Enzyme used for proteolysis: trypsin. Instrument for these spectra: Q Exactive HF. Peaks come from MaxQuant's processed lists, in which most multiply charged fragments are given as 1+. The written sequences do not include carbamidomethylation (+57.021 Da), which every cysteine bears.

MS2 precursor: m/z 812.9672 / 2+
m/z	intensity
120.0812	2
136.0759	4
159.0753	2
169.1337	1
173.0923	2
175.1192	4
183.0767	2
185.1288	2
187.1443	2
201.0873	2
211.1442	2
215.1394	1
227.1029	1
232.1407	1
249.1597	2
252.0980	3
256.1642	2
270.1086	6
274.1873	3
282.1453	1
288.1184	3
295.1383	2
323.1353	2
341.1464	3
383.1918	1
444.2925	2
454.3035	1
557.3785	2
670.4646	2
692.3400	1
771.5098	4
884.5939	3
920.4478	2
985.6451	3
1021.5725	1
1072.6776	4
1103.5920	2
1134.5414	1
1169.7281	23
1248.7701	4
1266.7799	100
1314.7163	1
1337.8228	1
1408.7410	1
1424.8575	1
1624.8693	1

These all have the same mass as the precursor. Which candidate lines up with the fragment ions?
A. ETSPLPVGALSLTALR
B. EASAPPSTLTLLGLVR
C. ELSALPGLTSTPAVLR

B, peptide EASAPPSTLTLLGLVR. Per candidate, the matched b and y ions number 1 for A, 15 for B and 1 for C.

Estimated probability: 99%
What each peak is: 175.1192 (y1+), 274.1873 (y2+), 444.2925 (y4+), 557.3785 (y5+), 670.4646 (y6+), 771.5098 (y7+), 884.5939 (y8+), 985.6451 (y9+), 1072.6776 (y10+), 1169.7281 (y11+), 1266.7799 (y12+), 1337.8228 (y13+), 1424.8575 (y14+), 201.0873 (b2+), 288.1184 (b3+), 1248.7701 (y12-H2O+), 183.0767 (b2-H2O+), 270.1086 (b3-H2O+), 341.1464 (b4-H2O+), 173.0923 (a2+), 159.0753 (internal-AS), 187.1443 (internal-TL-CO), 215.1394 (internal-TL), 282.1453 (internal-PPS), 383.1918 (internal-PPST)